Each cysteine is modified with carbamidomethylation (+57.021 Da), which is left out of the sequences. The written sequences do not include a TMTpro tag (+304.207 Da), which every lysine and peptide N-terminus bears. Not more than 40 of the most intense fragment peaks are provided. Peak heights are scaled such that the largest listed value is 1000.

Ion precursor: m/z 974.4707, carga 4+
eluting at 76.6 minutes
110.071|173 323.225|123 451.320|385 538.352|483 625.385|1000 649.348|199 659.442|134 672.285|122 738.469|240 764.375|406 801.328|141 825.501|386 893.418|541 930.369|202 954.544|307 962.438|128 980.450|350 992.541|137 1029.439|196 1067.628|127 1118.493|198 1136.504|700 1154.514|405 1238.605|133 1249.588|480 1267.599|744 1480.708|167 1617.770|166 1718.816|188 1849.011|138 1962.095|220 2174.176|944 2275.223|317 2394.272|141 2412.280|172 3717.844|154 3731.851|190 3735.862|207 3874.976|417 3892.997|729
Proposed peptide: DQTDESSSLPTESQEEEVTENSTLESLSSK [0.90]
PTMs: only the fixed ones
Formula: C147[13C]14H262N36[15N]4O70
Matched intensity: 56%
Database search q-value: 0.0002
From protein: Metabotropic glycine receptor (Gpr158, D4A6L0)
Location: 826-855
Taxon: Rattus norvegicus
Neutral mass: 3893.854 Da
Interpreted peaks:
110.071|173[n/a] 323.225|123[n/a] 451.320|385[y1] 538.352|483[y2] 625.385|1000[y3] 649.348|199[b3] 659.442|134[n/a] 672.285|122[int PTESQE] 738.469|240[y4] 764.375|406[b4] 801.328|141[n/a] 825.501|386[y5] 893.418|541[b5] 930.369|202[n/a] 954.544|307[y6] 962.438|128[b6-H2O] 980.450|350[b6] 992.541|137[n/a] 1029.439|196[n/a] 1067.628|127[y7] 1118.493|198[n/a] 1136.504|700[b8-H2O] 1154.514|405[b8] 1238.605|133[n/a] 1249.588|480[b9-H2O] 1267.599|744[b9] 1480.708|167[n/a] 1617.770|166[n/a] 1718.816|188[n/a] 1849.011|138[n/a] 1962.095|220[n/a] 2174.176|944[n/a] 2275.223|317[n/a] 2394.272|141[n/a] 2412.280|172[n/a] 3717.844|154[n/a] 3731.851|190[n/a] 3735.862|207[n/a] 3874.976|417[n/a] 3892.997|729[n/a]

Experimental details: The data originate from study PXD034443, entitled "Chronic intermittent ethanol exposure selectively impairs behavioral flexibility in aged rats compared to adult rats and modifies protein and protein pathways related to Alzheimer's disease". Sample from Rattus norvegicus. Sample conditions: material: hippocampus; time: aged (70 weeks old at start); tmt mix: ethanol gavage and water gavage rats; fraction: 4. The protease here was trypsin. The instrument in this experiment was Q Exactive HF.